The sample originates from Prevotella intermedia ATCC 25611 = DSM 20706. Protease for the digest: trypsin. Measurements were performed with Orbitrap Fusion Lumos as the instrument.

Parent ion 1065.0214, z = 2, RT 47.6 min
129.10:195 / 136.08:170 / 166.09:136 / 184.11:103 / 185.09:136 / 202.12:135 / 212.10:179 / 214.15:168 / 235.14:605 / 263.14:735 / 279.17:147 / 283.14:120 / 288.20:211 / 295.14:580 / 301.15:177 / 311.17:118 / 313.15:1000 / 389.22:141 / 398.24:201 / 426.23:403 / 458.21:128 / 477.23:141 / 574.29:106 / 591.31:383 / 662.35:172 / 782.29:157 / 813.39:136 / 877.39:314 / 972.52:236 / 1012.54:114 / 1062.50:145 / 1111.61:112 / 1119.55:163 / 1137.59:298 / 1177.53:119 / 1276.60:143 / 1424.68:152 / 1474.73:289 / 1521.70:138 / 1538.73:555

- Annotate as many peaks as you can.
  136.08 [Y immonium], 166.09 [y(1)], 235.14 [a(2)], 263.14 [b(2)], 279.17 [y(2)], 283.14 [ANP internal], 295.14 [PSQ-H2O internal], 301.15 [DGK internal], 311.17 [PNV internal], 313.15 [PSQ internal], 389.22 [y(3)-H2O], 426.23 [PSQI internal], 458.21 [PNVM[+15.9949] internal], 477.23 [b(4)], 574.29 [y(5)-NH3], 591.31 [y(5)], 662.35 [b(6)], 972.52 [b(9)], 1119.55 [b(10)], 1424.68 [b(13)], 1474.73 [b(14)-CH4SO], 1521.70 [b(14)-NH3], 1538.73 [b(14)]

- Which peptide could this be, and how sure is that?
  VYVDGKPNVM[+15.9949]FSANPSQIF
Estimated probability: 99%